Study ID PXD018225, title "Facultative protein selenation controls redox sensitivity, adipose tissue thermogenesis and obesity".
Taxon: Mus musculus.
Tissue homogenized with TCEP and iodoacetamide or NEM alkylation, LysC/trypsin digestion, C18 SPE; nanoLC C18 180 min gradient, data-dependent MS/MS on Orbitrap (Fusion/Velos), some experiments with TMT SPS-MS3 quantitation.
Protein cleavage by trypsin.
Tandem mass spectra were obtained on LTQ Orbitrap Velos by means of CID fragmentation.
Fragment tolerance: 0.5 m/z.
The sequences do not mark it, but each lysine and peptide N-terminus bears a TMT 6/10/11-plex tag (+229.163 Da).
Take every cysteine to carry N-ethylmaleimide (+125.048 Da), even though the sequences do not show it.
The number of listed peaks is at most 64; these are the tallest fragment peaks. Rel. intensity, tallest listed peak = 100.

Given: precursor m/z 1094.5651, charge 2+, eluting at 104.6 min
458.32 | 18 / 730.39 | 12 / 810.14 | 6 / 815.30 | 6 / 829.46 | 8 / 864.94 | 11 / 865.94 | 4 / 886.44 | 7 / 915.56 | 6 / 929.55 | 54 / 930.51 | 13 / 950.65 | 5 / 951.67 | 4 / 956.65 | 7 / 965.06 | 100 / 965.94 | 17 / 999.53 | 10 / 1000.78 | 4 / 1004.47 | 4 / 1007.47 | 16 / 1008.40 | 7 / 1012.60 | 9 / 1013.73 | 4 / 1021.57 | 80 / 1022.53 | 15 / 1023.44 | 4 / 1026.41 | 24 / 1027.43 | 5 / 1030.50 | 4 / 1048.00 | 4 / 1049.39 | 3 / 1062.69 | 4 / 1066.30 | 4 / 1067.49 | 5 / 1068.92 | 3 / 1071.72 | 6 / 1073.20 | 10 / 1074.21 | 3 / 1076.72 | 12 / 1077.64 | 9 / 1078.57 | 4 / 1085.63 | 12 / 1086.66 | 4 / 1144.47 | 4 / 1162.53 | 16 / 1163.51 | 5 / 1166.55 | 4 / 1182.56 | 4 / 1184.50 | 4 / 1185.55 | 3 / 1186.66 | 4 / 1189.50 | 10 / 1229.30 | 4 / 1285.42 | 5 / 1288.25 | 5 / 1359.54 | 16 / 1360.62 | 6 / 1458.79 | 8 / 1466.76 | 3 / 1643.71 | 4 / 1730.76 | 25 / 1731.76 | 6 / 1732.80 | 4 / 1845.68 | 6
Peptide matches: {"LDSGQVGLYPANYVEAIQ and a sodium ion in place of a proton (+21.982 Da), position not fixed by the fragments": "probable"}
Protein: Protein kinase C and casein kinase substrate in neurons protein 2 (Pacsin2, Q9WVE8)
Location: 469-486
Peak assignments: 929.55 y8, 1730.76 y16, 1026.41 y9, 458.32 b2, 1162.53 b9, 1359.54 y12, 930.51 y8 13C, 1085.63 prec-H2O 2+, 730.39 b5, 999.53 b8, 1189.50 y10, 829.46 b6, 1458.79 y13, 886.44 b7, 1731.76 y16 13C, 1360.62 y12 13C, 1845.68 y17, 1163.51 b9 13C, 1027.43 y9 13C, 1643.71 y15